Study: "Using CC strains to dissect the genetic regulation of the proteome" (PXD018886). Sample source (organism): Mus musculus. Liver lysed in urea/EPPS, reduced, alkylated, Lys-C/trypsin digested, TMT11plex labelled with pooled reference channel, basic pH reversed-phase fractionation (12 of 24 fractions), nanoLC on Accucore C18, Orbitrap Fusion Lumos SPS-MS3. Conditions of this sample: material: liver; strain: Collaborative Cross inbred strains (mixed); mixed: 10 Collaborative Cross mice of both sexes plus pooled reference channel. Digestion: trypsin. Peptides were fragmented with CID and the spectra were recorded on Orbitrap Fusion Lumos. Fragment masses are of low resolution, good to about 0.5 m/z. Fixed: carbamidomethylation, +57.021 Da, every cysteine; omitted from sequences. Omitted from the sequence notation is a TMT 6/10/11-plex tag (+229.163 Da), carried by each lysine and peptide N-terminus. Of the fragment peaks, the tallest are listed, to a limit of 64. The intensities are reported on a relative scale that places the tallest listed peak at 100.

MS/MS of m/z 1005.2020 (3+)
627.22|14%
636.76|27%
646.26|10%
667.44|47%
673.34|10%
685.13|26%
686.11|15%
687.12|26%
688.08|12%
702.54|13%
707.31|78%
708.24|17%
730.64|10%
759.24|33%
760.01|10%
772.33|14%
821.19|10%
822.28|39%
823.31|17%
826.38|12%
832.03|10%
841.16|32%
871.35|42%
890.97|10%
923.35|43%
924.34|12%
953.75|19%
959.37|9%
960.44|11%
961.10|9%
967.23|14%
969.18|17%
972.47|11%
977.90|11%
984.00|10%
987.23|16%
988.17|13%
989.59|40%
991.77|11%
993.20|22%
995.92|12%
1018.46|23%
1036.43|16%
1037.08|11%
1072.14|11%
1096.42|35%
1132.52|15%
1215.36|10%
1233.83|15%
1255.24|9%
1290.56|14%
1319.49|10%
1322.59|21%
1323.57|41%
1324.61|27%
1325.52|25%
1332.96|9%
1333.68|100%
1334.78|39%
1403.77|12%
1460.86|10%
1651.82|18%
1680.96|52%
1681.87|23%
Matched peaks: 707.31 = y4; 822.28 = y5; 923.35 = y6; 1036.43 = y7; 1333.68 = y10; 667.44 = y10++; 890.97 = y15++; 1072.14 = y18++; 673.34 = b5; 772.33 = b6; 871.35 = b7; 1018.46 = b8; 1132.52 = b9; 1290.56 = b11; 1403.77 = b12; 702.54 = b12++; 1460.86 = b13; 759.24 = b14++; 1680.96 = b15; 841.16 = b15++; 953.75 = b17++; 989.59 = b18++; 1096.42 = b20++; 1319.49 = b24++; 832.03 = b15-H2O++; 1037.08 = b19-H2O++; 708.24 = y4 isotope; 823.31 = y5 isotope; 924.34 = y6 isotope; 1334.78 = y10 isotope; 1681.87 = b15 isotope
Ranked matches: {"SVAGEVVFNTGLGGYPEALTDPAYK": "99%"}
Monoisotopic mass: 3012.5850 Da
Bond coverage: 17 of 24
Protein: Carbamoyl-phosphate synthase [ammonia], mitochondrial (Cps1, Q8C196)
Residues: 66-90
Species: Mus musculus
Observed mass: 3012.584 Da
Peptide ends: one end was not made by the enzyme